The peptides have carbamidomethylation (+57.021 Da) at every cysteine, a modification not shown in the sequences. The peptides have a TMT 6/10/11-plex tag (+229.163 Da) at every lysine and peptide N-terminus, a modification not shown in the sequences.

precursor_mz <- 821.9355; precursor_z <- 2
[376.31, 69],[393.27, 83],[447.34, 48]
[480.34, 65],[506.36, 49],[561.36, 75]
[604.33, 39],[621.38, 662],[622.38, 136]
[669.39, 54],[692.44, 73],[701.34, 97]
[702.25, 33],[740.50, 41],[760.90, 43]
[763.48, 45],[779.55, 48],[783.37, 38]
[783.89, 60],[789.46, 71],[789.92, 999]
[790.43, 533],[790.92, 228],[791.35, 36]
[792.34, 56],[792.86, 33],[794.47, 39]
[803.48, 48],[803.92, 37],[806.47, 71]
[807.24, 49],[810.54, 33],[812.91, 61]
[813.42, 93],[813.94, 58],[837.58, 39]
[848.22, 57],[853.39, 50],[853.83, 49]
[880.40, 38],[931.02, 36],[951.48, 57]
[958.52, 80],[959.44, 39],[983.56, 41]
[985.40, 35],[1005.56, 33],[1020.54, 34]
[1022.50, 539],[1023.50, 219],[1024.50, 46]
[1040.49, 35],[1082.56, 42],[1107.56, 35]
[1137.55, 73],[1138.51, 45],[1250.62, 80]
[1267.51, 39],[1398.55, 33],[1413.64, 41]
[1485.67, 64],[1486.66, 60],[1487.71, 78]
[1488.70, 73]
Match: YLDW[+15.9949]GAMNAK, 75%; else YLDWGAM[+15.9949]NAK, 25%
Positional isomers that this scan does not fully resolve.
Fragment assignments (first sequence): y1 at 376.31, y2 at 447.34, y3 at 561.36, y4 at 692.44, y5 at 763.48, y7 at 1022.50, y8 at 1137.55, y9 at 1250.62, b1 at 393.27, b2 at 506.36, b3 at 621.38, b5 at 880.40, b6 at 951.48, b7 at 1082.56, b9 at 1267.51, y6-NH3 at 803.48, y7-NH3 at 1005.56, precursor-H2O^2 at 812.91, b3 iso1 at 622.38, y7 iso1 at 1023.50, y8 iso1 at 1138.51

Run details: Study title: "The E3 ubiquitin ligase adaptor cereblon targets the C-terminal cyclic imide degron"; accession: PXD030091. Species listed for the study: Homo sapiens and Bos taurus. Sample conditions: material: eye lens; extract: tryptic peptides, high-pH reversed-phase fraction; fraction: 4. Digestion of the proteins employed trypsin. Instrument and fragmentation method: Orbitrap Fusion Lumos, CID. The fragment scans are low resolution (about ±0.5 m/z).